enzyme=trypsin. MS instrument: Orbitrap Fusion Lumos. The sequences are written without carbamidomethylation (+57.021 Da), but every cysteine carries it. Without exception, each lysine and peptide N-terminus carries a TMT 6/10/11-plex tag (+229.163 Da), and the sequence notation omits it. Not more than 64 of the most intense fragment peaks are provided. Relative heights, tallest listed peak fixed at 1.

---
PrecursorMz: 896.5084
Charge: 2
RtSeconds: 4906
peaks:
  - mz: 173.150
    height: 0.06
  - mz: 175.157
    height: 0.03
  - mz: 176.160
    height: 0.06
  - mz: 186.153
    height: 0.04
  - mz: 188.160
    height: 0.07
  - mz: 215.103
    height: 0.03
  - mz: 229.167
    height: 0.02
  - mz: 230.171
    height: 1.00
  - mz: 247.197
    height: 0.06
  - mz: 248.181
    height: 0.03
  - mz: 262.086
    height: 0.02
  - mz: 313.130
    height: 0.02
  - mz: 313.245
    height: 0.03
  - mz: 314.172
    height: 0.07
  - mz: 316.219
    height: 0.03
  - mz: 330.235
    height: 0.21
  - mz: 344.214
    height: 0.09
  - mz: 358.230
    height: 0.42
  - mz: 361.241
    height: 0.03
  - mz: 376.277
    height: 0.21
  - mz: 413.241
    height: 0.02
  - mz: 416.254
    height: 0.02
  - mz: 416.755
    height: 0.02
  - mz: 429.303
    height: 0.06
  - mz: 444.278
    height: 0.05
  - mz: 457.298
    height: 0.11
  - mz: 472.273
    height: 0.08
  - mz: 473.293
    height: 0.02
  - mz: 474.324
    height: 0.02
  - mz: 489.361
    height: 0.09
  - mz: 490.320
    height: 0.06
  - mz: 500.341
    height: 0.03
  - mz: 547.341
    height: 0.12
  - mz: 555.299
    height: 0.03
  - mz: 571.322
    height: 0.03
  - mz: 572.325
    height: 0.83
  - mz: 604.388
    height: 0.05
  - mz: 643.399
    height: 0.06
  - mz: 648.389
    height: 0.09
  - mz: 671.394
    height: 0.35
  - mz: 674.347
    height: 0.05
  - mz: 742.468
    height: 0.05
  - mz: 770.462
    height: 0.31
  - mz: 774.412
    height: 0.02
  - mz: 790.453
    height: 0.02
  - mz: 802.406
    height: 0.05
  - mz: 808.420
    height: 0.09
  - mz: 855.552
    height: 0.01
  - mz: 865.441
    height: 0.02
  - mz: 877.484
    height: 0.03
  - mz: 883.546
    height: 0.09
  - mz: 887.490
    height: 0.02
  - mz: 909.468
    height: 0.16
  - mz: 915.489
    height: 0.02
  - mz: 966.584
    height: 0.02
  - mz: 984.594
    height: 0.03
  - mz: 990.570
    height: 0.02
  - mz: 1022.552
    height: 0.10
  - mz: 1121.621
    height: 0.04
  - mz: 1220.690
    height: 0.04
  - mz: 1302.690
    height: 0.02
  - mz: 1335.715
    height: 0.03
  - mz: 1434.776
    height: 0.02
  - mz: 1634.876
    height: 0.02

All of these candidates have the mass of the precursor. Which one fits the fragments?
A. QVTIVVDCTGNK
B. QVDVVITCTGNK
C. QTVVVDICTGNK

B
For the b and y ions, the match counts are 11 for A, 19 for B and 9 for C.

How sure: high
Peak identities:
215.103 internal VD
230.171 cleaved tag
262.086 internal TC
314.172 internal VDV
330.235 a1
358.230 b1
376.277 y1
413.241 internal VDVV
429.303 a2
457.298 b2
473.293 y2-NH3
490.320 y2
547.341 y3
555.299 b3-NH3
572.325 b3
643.399 a4
648.389 y4
671.394 b4
742.468 a5
770.462 b5
808.420 y5
855.552 a6
883.546 b6
909.468 y6
966.584 b7-H2O
984.594 b7
1022.552 y7
1121.621 y8
1220.690 y9
1302.690 b10
1335.715 y10
1434.776 y11